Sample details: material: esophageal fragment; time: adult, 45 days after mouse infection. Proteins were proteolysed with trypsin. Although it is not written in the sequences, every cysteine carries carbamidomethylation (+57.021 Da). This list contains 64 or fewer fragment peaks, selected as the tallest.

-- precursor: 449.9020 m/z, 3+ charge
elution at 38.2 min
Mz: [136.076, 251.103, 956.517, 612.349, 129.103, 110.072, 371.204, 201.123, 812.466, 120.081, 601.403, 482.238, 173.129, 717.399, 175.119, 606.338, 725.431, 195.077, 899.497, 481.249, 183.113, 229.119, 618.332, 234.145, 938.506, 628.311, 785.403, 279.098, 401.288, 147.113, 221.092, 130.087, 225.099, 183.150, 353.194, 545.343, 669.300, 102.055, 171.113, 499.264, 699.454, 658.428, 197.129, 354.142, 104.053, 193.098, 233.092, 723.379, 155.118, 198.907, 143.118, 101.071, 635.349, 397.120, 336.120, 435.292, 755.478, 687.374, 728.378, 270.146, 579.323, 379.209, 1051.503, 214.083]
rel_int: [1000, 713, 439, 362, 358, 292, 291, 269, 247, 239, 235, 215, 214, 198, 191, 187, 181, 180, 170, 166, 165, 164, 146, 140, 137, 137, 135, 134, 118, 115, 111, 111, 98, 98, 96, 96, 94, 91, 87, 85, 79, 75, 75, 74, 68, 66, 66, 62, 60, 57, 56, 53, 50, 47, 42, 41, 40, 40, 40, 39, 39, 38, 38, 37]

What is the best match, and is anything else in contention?
IDYGSSLLQHSK
How sure: 99%

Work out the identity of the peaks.
y1 = 147.113, y2 = 234.145, y3 = 371.204, y4 = 499.264, y5 = 612.349, y6 = 725.431, y7 = 812.466, y8 = 899.497, y9 = 956.517, b2 = 229.119, y1-H2O = 129.103, y1-NH3 = 130.087, y3-H2O = 353.194, y4-H2O = 481.249, y4-NH3 = 482.238, y9-H2O = 938.506, a2 = 201.123, int YG-CO = 193.098, int YG = 221.092, int HS = 225.099, int DY-CO = 251.103, int DY = 279.098, int DYG = 336.120, int LQH = 379.209, Imm-Q = 101.071, Imm-H = 110.072, Imm-Y = 136.076
Looks chimeric with: TDHPFAPITVVSNNRK, 4+, precursor 449.74. Ions: b3 = 354.142, y5 = 618.332, b6 = 669.300, y6 = 717.399